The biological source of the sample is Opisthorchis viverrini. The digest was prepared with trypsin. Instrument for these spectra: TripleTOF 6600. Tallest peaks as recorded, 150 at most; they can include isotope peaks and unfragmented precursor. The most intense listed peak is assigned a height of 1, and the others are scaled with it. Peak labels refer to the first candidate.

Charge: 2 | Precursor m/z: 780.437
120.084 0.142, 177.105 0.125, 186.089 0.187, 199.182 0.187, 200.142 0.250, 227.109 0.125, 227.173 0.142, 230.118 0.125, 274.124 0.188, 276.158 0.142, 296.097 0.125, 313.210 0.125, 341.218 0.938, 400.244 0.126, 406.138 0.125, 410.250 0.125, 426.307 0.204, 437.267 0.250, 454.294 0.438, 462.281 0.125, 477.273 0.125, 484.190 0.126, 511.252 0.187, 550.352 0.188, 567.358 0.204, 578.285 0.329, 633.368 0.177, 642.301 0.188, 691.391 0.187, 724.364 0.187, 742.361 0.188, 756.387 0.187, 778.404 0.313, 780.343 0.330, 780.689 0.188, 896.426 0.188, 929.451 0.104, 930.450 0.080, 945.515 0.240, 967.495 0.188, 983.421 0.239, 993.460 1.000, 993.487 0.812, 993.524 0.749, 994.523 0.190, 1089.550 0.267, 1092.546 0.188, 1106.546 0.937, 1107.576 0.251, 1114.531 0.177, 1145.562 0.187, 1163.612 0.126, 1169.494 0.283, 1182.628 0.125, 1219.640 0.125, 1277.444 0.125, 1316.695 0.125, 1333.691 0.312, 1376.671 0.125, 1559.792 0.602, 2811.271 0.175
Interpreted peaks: b3+ at 341.22 | y11+ at 1106.55 | y10+ at 993.49 | b4+ at 454.29 | y6+ at 578.29 | y8+ at 778.40 | y13+ at 1333.69 | y11-NH3+ at 1089.55 | b4-NH3+ at 437.27 | a4+ at 426.31 | b5-NH3+ at 550.35 | a2+ at 199.18 | b2+ at 227.17 | y12+ at 1219.64 | y13-NH3+ at 1316.70
Best hit: LLNLISQSLSESAGK
Probability: 0.90
Bonds covered: 6 of 14; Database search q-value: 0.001; Neutral mass: 1558.859 Da; Order not fixed by the main ion series: S6-Q7, S8-L9, S10-K15